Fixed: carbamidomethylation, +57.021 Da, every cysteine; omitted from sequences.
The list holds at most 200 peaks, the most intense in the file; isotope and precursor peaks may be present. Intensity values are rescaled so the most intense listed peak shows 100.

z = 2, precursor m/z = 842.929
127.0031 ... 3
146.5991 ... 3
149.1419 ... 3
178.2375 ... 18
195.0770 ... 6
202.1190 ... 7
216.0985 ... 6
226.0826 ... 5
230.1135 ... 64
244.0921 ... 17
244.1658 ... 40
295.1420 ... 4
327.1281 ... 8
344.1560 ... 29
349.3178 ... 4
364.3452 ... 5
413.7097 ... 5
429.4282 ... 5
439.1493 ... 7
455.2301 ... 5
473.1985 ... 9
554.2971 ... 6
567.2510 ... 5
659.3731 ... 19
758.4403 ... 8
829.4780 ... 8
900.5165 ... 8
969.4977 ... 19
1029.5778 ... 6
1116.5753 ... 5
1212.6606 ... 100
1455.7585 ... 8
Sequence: TQNEPSQAAVTTNVPK
Estimated confidence: very high
Modifications: none | Monoisotopic mass: 1683.8428 Da | Bonds covered: 8 of 15 | Protein match: Titin homolog (LOC113500926, A0A7E5WB68) | Position in protein: 1146-1161
Identified fragments:
mz,ion
244.1658,y2
659.3731,y6
758.4403,y7
829.4780,y8
900.5165,y9
1212.6606,y12
230.1135,b2
344.1560,b3
473.1985,b4
327.1281,b3-NH3
202.1190,a2
216.0985,internal SQ
226.0826,internal NE-H2O
244.0921,internal NE
554.2971,internal PSQAAV

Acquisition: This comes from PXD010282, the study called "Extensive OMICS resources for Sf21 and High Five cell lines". The study covers Spodoptera frugiperda and Trichoplusia ni. Experimental condition: strain: High Five; material: cells; extract: tryptic peptides, high pH reversed-phase prefractionated; method: MaxQuant Andromeda peak list, HCD FTMS. Peptides were generated by digestion with trypsin. Fragments with a clear isotope pattern were recalculated as singly charged ions.